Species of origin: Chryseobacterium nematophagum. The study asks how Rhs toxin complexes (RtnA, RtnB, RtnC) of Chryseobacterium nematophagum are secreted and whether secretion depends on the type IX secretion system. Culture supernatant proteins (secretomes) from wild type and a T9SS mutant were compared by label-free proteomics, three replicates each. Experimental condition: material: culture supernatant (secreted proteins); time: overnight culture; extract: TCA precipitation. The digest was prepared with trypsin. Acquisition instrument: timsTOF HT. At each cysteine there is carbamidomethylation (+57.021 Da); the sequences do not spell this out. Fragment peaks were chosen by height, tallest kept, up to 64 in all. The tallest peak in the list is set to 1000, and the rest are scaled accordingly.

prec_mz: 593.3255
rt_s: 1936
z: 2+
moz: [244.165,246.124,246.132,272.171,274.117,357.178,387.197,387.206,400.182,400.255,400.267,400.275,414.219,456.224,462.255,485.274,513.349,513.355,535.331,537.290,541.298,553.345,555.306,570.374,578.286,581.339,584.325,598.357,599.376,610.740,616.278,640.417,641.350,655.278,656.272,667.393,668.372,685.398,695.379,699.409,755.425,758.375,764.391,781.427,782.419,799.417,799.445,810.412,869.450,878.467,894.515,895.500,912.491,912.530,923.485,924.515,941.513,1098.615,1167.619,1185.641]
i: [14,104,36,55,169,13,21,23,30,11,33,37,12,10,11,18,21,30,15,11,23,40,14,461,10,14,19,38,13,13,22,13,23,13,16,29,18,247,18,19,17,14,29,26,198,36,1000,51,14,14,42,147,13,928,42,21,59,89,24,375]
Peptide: SWLNDGLKPR, probability 99%
Modified residues: none | Calculated mass: 1184.6302 Da | Explained intensity: 85% | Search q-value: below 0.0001 | Source protein: Methionine--tRNA ligase (metG, A0A3M7LAG3) | Order not fixed by the main ion series: P9-R10
Fragment ions:
246.124 a2
272.171 y2
274.117 b2
387.206 b3
400.182 int(LNDG)
400.267 y3
414.219 int(WLN)
513.349 y4
541.298 y9-NH3(2+)
553.345 y5-NH3
570.374 y5
584.325 precursor-H2O(2+)
616.278 b5
655.278 b6-H2O
656.272 b6-NH3
667.393 y6-H2O
668.372 y6-NH3
685.398 y6
781.427 y7-H2O
782.419 y7-NH3
799.445 y7
894.515 y8-H2O
895.500 y8-NH3
912.530 y8
1098.615 y9
1185.641 precursor
Probable second peptide in the scan: GALDKINLDPK, charge 2, m/z 592.34; its peaks: y2 244.165, b4 357.178, b5 485.274, b6 598.357, y6 699.409